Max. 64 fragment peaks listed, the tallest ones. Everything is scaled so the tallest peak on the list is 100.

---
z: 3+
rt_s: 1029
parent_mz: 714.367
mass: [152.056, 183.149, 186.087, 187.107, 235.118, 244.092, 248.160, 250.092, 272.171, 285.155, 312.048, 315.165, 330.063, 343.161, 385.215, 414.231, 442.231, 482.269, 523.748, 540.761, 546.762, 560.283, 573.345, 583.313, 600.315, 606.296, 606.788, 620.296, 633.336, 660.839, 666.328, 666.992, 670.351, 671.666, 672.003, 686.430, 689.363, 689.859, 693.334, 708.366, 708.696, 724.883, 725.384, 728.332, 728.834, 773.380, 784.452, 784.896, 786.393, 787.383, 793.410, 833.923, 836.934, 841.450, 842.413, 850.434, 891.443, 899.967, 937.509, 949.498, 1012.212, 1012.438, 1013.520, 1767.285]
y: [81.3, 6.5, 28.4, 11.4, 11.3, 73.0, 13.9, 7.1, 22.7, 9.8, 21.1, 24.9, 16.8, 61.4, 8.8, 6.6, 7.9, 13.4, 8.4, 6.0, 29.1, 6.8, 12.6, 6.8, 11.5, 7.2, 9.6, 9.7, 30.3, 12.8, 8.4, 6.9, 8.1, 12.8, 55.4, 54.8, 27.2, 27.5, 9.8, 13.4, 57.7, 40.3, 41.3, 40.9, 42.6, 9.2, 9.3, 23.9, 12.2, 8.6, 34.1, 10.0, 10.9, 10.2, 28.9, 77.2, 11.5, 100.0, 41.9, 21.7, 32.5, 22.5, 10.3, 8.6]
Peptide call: GGEVVNHAGRDFTDIGVRGGK - firm, 99%
Modified residues: none
Calculated mass: 2140.0774 Da
Protein: Dihydroorotase (CCNA_00392, A0A0H3C5S1)
Protein's organism: Caulobacter vibrioides
Neutral mass: 2140.079 Da
Peak assignments: y6 (573.345), y7 (686.430), y13 2+ (689.363), y14 2+ (724.883), y15 2+ (793.410), y16 2+ (850.434), y17 2+ (899.967), y18 2+ (949.498), y18 3+ (633.336), b3 (244.092), b4 (343.161), b5 (442.231), b7 (693.334), b11 2+ (546.762), b12 2+ (620.296), b14 2+ (728.332), y2-NH3 (187.107), y15-NH3 2+ (784.896), a4 (315.165), a5 (414.231), p-H2O 3+ (708.366), p-NH3 3+ (708.696), y13 2+ 13C (689.859), y14 2+ 13C (725.384), b14 2+ 13C (728.834)

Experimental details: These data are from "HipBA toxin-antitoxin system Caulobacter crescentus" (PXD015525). The sample is from Caulobacter vibrioides NA1000. Conditions of this sample: strain: NA1000; material: cells; genotype: wild type; time: exponential phase; medium: PYE; extract: SCX fraction, IMAC phosphopeptide enrichment. Protein cleavage by trypsin. Spectra were acquired by HCD fragmentation; the instrument was Q Exactive.